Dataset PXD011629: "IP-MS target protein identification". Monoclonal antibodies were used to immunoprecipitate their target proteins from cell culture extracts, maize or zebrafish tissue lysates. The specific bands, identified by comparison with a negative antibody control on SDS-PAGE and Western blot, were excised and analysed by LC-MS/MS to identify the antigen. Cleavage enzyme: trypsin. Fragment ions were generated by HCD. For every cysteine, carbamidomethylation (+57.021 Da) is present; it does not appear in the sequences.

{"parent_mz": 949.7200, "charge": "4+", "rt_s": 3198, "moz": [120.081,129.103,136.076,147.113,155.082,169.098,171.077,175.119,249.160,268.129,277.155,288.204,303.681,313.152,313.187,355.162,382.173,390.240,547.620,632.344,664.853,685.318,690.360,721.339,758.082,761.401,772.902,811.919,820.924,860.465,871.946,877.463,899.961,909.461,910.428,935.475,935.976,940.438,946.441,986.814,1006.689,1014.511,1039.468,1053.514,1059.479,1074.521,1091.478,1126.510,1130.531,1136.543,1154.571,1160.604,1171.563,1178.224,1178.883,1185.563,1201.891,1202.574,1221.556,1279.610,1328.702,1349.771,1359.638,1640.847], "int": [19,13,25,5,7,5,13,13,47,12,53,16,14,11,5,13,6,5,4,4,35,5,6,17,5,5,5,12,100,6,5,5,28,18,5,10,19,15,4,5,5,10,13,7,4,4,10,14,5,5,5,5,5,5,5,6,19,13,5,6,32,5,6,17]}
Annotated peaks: 120.081 F immonium, 136.076 Y immonium, 155.082 internal PG, 169.098 internal PA, 175.119 y1, 249.160 a2, 277.155 b2, 288.204 y2, 313.152 internal GTPG, 313.187 internal PSK, 390.240 b3, 547.620 y16^3, 664.853 y12^2, 690.360 y5, 761.401 y6, 811.919 y16-18^2, 820.924 y16^2, 860.465 y7, 899.961 y18^2, 935.475 y19^2, 935.976 y19^2+i, 1014.511 y21^2, 1160.604 y10, 1279.610 y27^2, 1328.702 y12, 1640.847 y16
Best hit: IYISNTFSPSKAEGDSAGTAGTPGGTPAGDKVASWELR
Conf.: probable
Other candidates: none close
PTMs: none
Calculated mass: 3794.8388 Da
Precursor error: +3.2 ppm
Share of listed intensity explained: 62%
Backbone bonds with an ion: 14 of 37
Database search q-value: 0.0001
Observed mass: 3794.851 Da